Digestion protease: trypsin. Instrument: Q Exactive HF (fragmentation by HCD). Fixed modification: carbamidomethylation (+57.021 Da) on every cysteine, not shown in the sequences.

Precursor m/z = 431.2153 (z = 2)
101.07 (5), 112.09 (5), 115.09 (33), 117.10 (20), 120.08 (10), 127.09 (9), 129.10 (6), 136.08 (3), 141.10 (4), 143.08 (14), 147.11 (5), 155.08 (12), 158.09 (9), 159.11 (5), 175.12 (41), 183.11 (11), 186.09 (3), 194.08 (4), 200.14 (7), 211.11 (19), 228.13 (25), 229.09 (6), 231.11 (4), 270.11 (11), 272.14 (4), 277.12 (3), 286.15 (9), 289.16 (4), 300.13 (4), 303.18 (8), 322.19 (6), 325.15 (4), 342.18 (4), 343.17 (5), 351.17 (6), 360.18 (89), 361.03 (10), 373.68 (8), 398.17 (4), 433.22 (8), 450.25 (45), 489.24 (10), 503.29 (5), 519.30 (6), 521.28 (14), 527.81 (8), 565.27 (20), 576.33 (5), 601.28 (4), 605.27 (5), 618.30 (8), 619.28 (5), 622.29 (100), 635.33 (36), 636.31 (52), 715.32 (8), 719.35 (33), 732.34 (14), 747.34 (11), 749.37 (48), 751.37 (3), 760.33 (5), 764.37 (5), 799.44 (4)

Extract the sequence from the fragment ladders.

Precursor m/z 431.2153 at 2+ works out to 860.416 Da neutral mass.

y series, C-terminal end first, starting from the mass of water plus a proton (19.018):
y1 175.12: +156.10 = R
y2 322.19: +147.07 = F
y3 450.25: +128.06 = Q
y4 565.27: +115.02 = D
y5 622.29: +57.02 = G
y6 719.35: +97.06 = P
Gap from the last y ion to MH+: 142.07 = perhaps A + A

Putting the steps together: <gap 142.07>PGDQFR. This is not a full sequence.

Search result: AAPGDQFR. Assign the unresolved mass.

142.07 = AA (calculated 142.074)
The peptide's calculated mass is 860.414 Da.

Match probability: 0.99
Peak assignments:
y5+: 622.29
y6++: 360.18
y3+: 450.25
y1+: 175.12
y6+: 719.35
a2+: 115.09
y4+: 565.27
b2+: 143.08
internal-PG: 155.08
internal-PGD: 270.11
immonium F: 120.08
internal-PG-CO: 127.09
y1-NH3+: 158.09
y3-NH3+: 433.22
y2+: 322.19
y6-H2O++: 351.17
y5-NH3+: 605.27
immonium Q: 101.07
immonium R-NH3: 112.09
internal-PGDQ: 398.17
Probably mixed in: INNAFQR (2+), giving b2+ 228.13, y2+ 303.18, b3+ 342.18, y4+ 521.28, y5+ 635.33, y6+ 749.37